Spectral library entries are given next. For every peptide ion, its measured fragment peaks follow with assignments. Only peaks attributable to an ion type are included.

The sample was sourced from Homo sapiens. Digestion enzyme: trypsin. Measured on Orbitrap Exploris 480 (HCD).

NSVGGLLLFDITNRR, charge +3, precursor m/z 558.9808
120.081/24 <imm F>;
174.087/22 <a2+>;
175.119/23 <y1+>;
184.072/9 <b2-H2O+>;
202.082/18 <b2+>;
228.133/15 <int GGL>;
283.139/11 <b3-H2O+>;
330.200/13 <y5++>;
341.216/9 <int GGLL>;
517.789/9 <y8++>;
574.334/10 <y9++>;
659.389/36 <y5+>;
687.896/100 <y12++>;
737.427/43 <y13++>;
780.933/5 <y14++>;
904.458/15 <y7-NH3+>;
1017.539/10 <y8-NH3+>
Confidence: very high

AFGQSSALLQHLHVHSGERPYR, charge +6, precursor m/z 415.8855
120.081/100 <imm F>;
131.082/10 <int SA-CO>;
136.076/7 <imm Y>;
157.134/17 <int AL-CO>;
159.077/7 <int SA>;
175.119/16 <y1+>;
185.128/8 <int AL>;
186.087/10 <int GQ>;
191.118/30 <a2+>;
209.140/4 <int HV-CO>;
219.113/20 <b2+>;
223.156/10 <int HL-CO>;
237.134/5 <int HV>;
251.150/15 <int HL>;
334.503/6 <y8+++>;
379.208/10 <int LQH>;
404.194/4 <b4+>;
413.210/8 <y10+++>;
432.718/10 <y7++>;
435.235/6 <y3+>;
496.591/26 <y12+++>;
496.926/28 <y12+++ 13C>;
501.249/25 <y8++>;
539.276/7 <y13+++>;
550.784/21 <y9++>;
576.972/26 <y14+++>;
614.666/12 <y15+++>;
619.311/50 <y10++>;
675.854/39 <y11++>;
744.385/27 <y12++>;
799.896/7 <y13-NH3++>;
808.419/8 <y13++>;
847.411/5 <y7-NH3+>
Confidence: very high

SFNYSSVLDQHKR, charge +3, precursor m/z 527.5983
120.081/53 <imm F>;
136.076/51 <imm Y>;
158.093/9 <y1-NH3+>;
175.119/23 <y1+>;
207.113/100 <a2+>;
235.107/12 <b2+>;
250.119/24 <int NY-CO>;
262.120/4 <int FN>;
278.114/10 <int NY>;
303.214/6 <y2+>;
398.725/7 <y6++>;
440.273/6 <y3+>;
448.260/5 <y7++>;
491.775/9 <y8++>;
535.290/16 <y9++>;
568.333/16 <y4+>;
616.823/7 <y10++>;
673.845/6 <y11++>;
683.357/22 <y5+>;
796.443/29 <y6+>;
895.509/10 <y7+>;
982.547/16 <y8+>;
1069.576/24 <y9+>
Confidence: very high

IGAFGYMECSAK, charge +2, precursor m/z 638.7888
120.081/84 <imm F>;
129.066/7 <int GA>;
129.102/79 <y1-H2O+>;
130.086/17 <y1-NH3+>;
136.076/59 <imm Y>;
143.118/22 <a2+>;
147.113/28 <y1+>;
171.113/100 <b2+>;
191.118/24 <int AF-CO>;
201.123/7 <y2-NH3+>;
205.098/5 <int FG>;
218.150/8 <y2+>;
219.113/9 <int AF>;
242.150/49 <b3+>;
261.090/6 <int ME>;
276.133/7 <int GAF>;
305.184/13 <y3+>;
333.157/6 <int GAFG>;
364.100/5 <int MEC>;
368.160/6 <int FGY>;
408.190/25 <y4+>;
537.232/20 <y5+>;
668.272/36 <y6+>;
831.334/26 <y7+>;
888.357/88 <y8+>;
1035.425/42 <y9+>;
1106.463/12 <y10+>;
1163.484/62 <y11+>
Confidence: very high